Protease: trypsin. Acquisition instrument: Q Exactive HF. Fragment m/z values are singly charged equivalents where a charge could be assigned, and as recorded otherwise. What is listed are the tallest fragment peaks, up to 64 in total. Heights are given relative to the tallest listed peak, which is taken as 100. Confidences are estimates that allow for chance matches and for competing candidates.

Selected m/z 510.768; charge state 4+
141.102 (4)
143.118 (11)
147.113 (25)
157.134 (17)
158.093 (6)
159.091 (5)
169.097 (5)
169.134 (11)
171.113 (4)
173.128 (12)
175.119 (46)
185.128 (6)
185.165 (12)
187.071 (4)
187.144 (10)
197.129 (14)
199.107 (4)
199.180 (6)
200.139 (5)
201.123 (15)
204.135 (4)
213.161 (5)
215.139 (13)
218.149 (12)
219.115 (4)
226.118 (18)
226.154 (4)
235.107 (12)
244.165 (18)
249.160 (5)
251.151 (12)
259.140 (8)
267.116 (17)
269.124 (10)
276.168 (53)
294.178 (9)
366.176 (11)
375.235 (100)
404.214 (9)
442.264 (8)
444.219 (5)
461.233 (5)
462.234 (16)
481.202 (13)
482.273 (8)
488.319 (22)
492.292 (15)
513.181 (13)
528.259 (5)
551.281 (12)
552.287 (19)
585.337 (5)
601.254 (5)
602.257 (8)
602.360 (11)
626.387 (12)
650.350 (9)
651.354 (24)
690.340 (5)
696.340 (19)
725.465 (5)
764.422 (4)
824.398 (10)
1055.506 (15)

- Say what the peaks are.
  - y1, 175.119
- y2, 276.168
- y3, 375.235
- y4, 488.319
- y5, 602.360
- b2, 187.071
- b4, 462.234
- b6, 690.340
- b9, 1055.506
- b9++, 528.259
- y1-NH3, 158.093
- y2-NH3, 259.140
- y5-NH3, 585.337
- b4-H2O, 444.219
- b15-H2O++, 824.398
- int. DLH, 366.176
- int. DLHD, 481.202

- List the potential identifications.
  {"ADKFIDLHDPATNNLVTR": "firm"}